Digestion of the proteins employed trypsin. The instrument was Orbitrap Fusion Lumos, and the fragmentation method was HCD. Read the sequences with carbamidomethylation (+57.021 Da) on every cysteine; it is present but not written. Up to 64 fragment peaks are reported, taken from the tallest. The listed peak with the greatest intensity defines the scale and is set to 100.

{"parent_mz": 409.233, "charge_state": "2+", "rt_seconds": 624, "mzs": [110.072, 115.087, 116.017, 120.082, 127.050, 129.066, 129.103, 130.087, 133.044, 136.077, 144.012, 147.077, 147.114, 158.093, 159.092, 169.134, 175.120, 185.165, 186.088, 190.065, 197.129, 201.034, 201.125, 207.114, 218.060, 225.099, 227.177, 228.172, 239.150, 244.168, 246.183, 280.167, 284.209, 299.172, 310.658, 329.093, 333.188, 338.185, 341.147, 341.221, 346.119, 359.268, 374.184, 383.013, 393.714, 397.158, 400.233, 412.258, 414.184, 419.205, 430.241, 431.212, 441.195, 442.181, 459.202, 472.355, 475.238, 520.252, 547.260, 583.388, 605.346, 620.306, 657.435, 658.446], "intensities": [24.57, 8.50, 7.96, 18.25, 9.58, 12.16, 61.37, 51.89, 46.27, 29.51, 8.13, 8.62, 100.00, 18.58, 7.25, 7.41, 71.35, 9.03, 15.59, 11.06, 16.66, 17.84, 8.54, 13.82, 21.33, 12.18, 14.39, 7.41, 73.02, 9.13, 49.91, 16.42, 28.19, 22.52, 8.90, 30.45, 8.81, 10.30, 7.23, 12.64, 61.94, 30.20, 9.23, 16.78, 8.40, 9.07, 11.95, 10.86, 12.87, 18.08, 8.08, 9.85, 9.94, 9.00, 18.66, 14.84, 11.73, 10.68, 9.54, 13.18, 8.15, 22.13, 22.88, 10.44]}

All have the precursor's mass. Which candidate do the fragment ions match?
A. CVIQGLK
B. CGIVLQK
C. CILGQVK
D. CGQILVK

Option D, CGQILVK.

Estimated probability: 99%
Fragment matches: y1-18 = 129.103 | y1-17 = 130.087 | a1 = 133.044 | y1 = 147.114 | a2 = 190.065 | b2 = 218.060 | y2-18 = 228.172 | y2 = 246.183 | int GQI = 299.172 | b3-17 = 329.093 | b3 = 346.119 | y3 = 359.268 | prec-18^2 = 400.233 | int GQIL = 412.258 | a4 = 431.212 | b4-18 = 441.195 | b4-17 = 442.181 | b4 = 459.202 | y4 = 472.355 | y5-17 = 583.388 | y6 = 657.435